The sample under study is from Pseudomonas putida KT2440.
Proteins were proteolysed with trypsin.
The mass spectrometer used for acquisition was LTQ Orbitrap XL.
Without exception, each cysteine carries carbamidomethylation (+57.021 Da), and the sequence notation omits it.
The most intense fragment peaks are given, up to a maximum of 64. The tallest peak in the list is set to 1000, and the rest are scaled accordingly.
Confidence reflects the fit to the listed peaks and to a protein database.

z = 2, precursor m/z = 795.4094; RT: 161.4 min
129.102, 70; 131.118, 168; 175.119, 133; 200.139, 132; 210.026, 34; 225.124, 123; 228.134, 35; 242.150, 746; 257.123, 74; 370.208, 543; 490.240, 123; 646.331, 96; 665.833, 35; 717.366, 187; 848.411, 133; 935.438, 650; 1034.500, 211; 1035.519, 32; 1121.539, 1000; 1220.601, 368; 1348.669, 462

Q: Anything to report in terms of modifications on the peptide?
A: The answer is no.

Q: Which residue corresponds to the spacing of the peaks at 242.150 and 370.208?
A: A residue mass of 128.059, that of glutamine (Q), matches the observed gap of 128.058.

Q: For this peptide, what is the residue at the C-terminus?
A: Arginine (R)

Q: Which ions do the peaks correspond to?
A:
- 175.119: y1 +R
- 490.240: y3 +WE
- 646.331: y5 +GV
- 717.366: y6 +A
- 848.411: y7 +M
- 935.438: y8 +S
- 1034.500: y9 +V
- 1121.539: y10 +S
- 1220.601: y11 +V
- 1348.669: y12 +Q
- 242.150: b2 +IQ
- 370.208: b3 +Q
- 665.833: y12-H2O++
- 225.124: b2-NH3
- 200.139: internal-QV-CO
- 228.134: internal-QV
- 257.123: internal-QQ

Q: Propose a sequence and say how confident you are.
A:
  IQQVSVSMAGVWER (confidence 0.99)